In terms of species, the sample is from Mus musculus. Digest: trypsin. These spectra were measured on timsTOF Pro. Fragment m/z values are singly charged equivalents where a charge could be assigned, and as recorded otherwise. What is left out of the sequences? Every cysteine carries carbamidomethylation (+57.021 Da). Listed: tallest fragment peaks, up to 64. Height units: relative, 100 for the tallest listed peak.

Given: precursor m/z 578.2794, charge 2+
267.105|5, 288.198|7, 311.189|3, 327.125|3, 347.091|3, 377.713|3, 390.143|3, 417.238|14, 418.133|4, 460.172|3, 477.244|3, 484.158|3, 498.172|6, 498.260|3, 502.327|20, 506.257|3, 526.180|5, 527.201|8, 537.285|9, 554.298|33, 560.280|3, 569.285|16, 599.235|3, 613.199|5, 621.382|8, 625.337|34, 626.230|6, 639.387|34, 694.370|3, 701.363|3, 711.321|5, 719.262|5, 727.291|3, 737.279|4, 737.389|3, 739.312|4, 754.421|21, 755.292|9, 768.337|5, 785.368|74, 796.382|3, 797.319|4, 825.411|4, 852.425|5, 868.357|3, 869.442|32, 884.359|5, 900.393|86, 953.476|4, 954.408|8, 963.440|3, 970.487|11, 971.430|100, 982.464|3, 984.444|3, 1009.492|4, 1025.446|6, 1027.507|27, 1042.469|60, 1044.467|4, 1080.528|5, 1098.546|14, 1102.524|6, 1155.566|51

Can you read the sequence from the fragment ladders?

The precursor sits at m/z 578.2794 with charge 2+, so the neutral mass is 1154.544 Da.

The y ladder begins at 19.018 (water plus a proton) and is read from the C-terminus:
y2 288.198: +269.180 = perhaps L/I + R (order unknown)
y3 417.238: +129.040 = E
y4 554.298: +137.060 = H
y5 625.337: +71.039 = A
y6 785.368: +160.031 = C(+57.02)
y7 900.393: +115.025 = D
y8 971.430: +71.037 = A
y9 1042.469: +71.039 = A
The last y ion falls 113.08 short of MH+, which corresponds to L/I

b ions, from the N-terminus, starting at a proton (1.007):
b 739.312: +738.305 = a gap, not read here
b 868.357: +129.045 = E
Mass difference, last b ion to MH+ minus H2O: 269.18 = perhaps L/I + R (order unknown)

Partial sequence: LAADCAHE[gap 269.180]. Mass does not tell L from I, so L stands for either.

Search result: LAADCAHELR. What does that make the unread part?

LR weighs 269.185, for the gap of 269.180.
Calculated mass 1154.550 Da; observed 1154.544 Da.

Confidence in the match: firm
Peak identities: 267.105 is int HE, 288.198 is y(2), 417.238 is y(3), 484.158 is int DCAH, 498.172 is int CAHE, 554.298 is y(4), 625.337 is y(5), 711.321 is a(7), 739.312 is b(7), 768.337 is y(6)-NH3, 785.368 is y(6), 868.357 is b(8), 900.393 is y(7), 954.408 is y(8)-NH3, 963.440 is b(9)-H2O, 971.430 is y(8), 1025.446 is y(9)-NH3, 1042.469 is y(9)